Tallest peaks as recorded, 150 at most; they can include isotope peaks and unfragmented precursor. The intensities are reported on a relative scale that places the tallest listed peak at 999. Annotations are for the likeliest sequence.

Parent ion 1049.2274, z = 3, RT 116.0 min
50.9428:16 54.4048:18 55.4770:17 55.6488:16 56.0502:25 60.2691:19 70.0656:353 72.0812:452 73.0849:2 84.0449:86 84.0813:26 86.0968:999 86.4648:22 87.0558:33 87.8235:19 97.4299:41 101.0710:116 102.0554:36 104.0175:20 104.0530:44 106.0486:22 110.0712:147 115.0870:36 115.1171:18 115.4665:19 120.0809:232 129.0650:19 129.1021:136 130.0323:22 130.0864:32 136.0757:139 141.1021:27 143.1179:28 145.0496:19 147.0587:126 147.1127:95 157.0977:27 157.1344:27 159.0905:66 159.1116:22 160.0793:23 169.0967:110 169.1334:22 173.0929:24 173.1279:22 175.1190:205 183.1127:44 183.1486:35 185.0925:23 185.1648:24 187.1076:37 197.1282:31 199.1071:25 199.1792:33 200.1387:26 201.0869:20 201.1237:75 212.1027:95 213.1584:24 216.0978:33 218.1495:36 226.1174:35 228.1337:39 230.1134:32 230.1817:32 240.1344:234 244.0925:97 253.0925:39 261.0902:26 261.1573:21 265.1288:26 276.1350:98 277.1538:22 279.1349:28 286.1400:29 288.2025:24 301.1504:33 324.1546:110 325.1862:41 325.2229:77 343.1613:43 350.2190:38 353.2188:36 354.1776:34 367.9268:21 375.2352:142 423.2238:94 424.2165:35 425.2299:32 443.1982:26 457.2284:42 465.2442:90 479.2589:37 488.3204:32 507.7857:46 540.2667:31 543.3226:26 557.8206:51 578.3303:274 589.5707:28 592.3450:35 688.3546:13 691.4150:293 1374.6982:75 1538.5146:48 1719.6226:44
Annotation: 175.1190: y1; 288.2025: y2; 375.2352: y3; 488.3204: y4; 423.2238: y7++; 213.1584: b2; 350.2190: b3; 465.2442: b4; 578.3303: b5; 691.4150: b6; 507.7857: b9++; 1374.6982: b12; 185.1648: a2; 141.1021: PA-CO internal; 169.0967: PA internal; 173.1279: SL-CO internal; 183.1127: SL-H2O internal; 200.1387: LN-CO internal; 201.1237: SL internal; 212.1027: NP internal; 216.0978: NE-CO internal; 228.1337: LN internal; 240.1344: PAA internal; 244.0925: NE internal; 253.0925: HD internal; 277.1538: IY internal; 324.1546: PPE internal; 325.1862: LNP internal; 353.2188: PAAI internal; 354.1776: NPAA internal; 479.2589: HDLL internal; 70.0656: imm. P; 72.0812: imm. V; 84.0449: imm. E-H2O; 86.0968: imm. L/I; 87.0558: imm. N; 102.0554: imm. E; 110.0712: imm. H; 136.0757: imm. Y; 73.0849: imm. V isotope
Ranked matches:
* LVHDLLPPEVC[+71.0371]SLLNPAAIYANNEISLR: high
Modifications: propionamide on C11; Theoretical neutral mass: 3144.6642 Da; Precursor mass error: -1.2 ppm; Matched intensity: 65%; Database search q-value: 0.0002; Organism: Homo sapiens; Neutral mass: 3144.660 Da; Stretches of unproven order: L1-V2, P7-E9, V10-S12, L13-A21, N22-E24

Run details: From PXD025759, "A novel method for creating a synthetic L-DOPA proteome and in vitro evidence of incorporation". The sample derives from Homo sapiens. Recorded for this sample: strain: SH-SY5Y; material: cell lysate tryptic digest (pooled, untreated cells); treatment: none (unconverted control digest); dose: none. Peptides were generated by digestion with trypsin. MS/MS acquired on Q Exactive.